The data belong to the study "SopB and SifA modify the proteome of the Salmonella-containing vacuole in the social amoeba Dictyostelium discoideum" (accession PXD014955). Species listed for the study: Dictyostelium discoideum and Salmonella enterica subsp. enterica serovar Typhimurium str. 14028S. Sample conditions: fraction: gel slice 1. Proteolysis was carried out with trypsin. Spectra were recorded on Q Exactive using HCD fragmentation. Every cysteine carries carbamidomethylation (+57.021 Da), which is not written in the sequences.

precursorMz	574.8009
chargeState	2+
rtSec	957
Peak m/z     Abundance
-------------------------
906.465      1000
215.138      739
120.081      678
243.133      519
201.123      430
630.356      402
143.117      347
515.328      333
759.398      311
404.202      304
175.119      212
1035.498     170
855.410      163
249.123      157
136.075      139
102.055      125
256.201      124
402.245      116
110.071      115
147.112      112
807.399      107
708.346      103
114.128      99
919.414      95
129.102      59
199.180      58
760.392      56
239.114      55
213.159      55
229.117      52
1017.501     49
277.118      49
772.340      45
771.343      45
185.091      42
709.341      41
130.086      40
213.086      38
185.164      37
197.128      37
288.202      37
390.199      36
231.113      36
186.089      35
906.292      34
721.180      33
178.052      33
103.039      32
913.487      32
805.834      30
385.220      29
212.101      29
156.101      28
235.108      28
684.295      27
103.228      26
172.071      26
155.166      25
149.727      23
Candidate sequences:
- LEFEDINLR: very high
Modified residues: none; Theoretical neutral mass: 1147.5873 Da; Precursor error: -0.1 ppm; Bond coverage: 8 of 8; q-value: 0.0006; Neutral mass: 1147.587 Da
Ion assignments:
102.055 → imm. E
120.081 → imm. F
175.119 → y1
201.123 → internal-DI-CO
215.138 → a2
229.117 → internal-DI
243.133 → b2
249.123 → internal-EF-CO
277.118 → internal-EF
288.202 → y2
385.220 → y3-NH3
390.199 → b3
402.245 → y3
515.328 → y4
630.356 → y5
759.398 → y6
906.465 → y7
1017.501 → y8-H2O
1035.498 → y8